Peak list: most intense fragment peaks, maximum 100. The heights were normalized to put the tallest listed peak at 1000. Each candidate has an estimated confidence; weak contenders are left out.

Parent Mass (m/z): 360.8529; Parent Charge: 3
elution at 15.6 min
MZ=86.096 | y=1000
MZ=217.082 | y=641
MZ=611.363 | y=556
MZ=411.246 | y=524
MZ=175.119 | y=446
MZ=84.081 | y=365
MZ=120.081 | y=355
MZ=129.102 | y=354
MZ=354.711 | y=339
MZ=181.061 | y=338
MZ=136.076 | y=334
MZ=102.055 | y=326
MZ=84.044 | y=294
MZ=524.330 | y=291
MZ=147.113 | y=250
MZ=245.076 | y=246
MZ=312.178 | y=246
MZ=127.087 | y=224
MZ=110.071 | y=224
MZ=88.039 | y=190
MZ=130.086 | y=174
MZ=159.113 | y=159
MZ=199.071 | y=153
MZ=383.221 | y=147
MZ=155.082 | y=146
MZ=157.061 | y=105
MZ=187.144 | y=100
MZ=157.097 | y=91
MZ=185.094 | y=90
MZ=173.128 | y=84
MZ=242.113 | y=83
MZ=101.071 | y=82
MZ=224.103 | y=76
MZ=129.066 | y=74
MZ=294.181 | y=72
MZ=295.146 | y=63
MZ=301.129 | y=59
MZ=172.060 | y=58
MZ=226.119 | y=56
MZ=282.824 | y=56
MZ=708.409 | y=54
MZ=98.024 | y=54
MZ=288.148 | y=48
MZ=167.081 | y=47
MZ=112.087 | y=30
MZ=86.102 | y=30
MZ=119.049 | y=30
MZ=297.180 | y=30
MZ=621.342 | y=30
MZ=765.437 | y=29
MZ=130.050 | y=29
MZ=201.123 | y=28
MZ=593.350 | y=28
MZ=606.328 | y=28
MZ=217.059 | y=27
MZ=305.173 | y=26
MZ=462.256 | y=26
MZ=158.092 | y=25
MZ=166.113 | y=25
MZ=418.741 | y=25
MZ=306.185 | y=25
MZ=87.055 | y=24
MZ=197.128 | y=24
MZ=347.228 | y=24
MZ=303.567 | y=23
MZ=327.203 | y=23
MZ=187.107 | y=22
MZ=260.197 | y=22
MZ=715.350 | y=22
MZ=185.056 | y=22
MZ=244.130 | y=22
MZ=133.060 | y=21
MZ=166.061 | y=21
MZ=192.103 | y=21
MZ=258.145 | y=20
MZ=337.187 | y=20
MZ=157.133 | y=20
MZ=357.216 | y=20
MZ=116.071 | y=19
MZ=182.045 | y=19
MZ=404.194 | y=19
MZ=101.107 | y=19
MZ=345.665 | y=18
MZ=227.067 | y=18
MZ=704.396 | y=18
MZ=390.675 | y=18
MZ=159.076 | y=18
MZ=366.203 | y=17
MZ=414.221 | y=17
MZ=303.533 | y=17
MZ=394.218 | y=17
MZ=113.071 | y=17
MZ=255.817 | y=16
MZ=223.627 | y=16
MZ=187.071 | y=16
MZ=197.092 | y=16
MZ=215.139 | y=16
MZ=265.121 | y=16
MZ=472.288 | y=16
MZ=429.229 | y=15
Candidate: DEAGPSIVHR (99%)
PTMs: none | Elemental formula: C45H73N15O16 | Error: +0.8 ppm | Cleavages seen: 8 of 9 | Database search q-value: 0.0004 | Specificity: one end was not made by the enzyme | Order taken from the database: D1-E2
Marked peaks: imm(E-H2O) at 84.044; imm(L/I) at 86.096; a1+ at 88.039; int(AG-CO) at 101.071; imm(E) at 102.055; imm(H) at 110.071; imm(R-NH3) at 112.087; int(GP-CO) at 127.087; int(AG) at 129.066; int(GP) at 155.082; int(PS-CO) at 157.097; y1-NH3+ at 158.092; int(PS-H2O) at 167.081; int(SI-CO) at 173.128; y1+ at 175.119; int(PS) at 185.094; int(SI) at 201.123; a2+ at 217.082; int(GPS-H2O) at 224.103; int(AGP) at 226.119; b2-H2O+ at 227.067; int(GPS) at 242.113; b2+ at 245.076; y7+++ at 255.817; y5-H2O++ at 297.180; y5++ at 306.185; y2+ at 312.178; y6++ at 354.711; y7++ at 383.221; y3-NH3+ at 394.218; y3+ at 411.246; y8++ at 418.741; y4+ at 524.330; y5-H2O+ at 593.350; y5+ at 611.363; y6+ at 708.409; y7+ at 765.437

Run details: The sample originates from Homo sapiens. Human aortic valve leaflets from heart transplant donors (controls) and from patients with calcific aortic valve disease, the latter split into noncalcified and calcified regions, were profiled by extracellular matrix proteomics to study hyalectan remodelling. This dataset holds the guanidine hydrochloride (core matrisome) extracts. Enzyme used for proteolysis: trypsin. Measured on Q Exactive HF (HCD).